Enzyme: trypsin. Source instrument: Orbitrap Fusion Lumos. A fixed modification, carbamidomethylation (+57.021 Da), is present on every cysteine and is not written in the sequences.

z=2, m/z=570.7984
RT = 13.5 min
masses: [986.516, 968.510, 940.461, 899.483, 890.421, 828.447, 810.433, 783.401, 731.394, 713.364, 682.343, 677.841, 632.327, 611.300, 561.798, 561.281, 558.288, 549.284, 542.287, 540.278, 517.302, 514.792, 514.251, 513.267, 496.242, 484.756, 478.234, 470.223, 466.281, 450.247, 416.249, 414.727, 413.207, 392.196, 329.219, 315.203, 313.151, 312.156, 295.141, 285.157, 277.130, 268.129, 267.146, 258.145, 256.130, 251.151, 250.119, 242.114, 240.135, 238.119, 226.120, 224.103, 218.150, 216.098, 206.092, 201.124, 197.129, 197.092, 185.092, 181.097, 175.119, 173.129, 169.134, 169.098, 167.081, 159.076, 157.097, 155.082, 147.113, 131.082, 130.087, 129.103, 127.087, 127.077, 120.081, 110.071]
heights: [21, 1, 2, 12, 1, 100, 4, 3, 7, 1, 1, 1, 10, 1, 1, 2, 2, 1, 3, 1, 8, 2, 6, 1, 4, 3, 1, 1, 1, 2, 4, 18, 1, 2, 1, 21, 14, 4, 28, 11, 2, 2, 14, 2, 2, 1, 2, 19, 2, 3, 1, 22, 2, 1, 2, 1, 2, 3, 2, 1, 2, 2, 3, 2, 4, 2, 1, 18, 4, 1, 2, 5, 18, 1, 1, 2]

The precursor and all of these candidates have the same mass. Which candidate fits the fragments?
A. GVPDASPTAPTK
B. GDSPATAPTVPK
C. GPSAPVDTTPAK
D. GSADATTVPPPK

C, GPSAPVDTTPAK. Ion types: b and y; matched: 5 for A, 2 for B, 16 for C and 3 for D.

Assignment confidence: 0.99
Peak labels:
y8+ 828.45
b4-H2O+ 295.14
b3-H2O+ 224.10
y3+ 315.20
y10+ 986.52
b3+ 242.11
y8++ 414.73
b2+ 155.08
a2+ 127.09
b4+ 313.15
y9+ 899.48
a4+ 285.16
y6+ 632.33
y5+ 517.30
y7+ 731.39
PVDTT internal 514.25
y1-H2O+ 129.10
PVD internal 312.16
y8-H2O+ 810.43
PS-H2O internal 167.08
y1+ 147.11
y4+ 416.25
y10-H2O++ 484.76
y11++ 542.29
PV-CO internal 169.13
PSA-H2O internal 238.12
PS internal 185.09
b5-H2O+ 392.20
SA internal 159.08
y9++ 450.25
PV internal 197.13
y2+ 218.15
PSA internal 256.13
AP internal 169.10
y1-NH3+ 130.09
PVDT internal 413.21
precursor-H2O++ 561.80
SA-CO internal 131.08
y10-H2O+ 968.51
y2-NH3+ 201.12
PVDTTP internal 611.30
PS-CO internal 157.10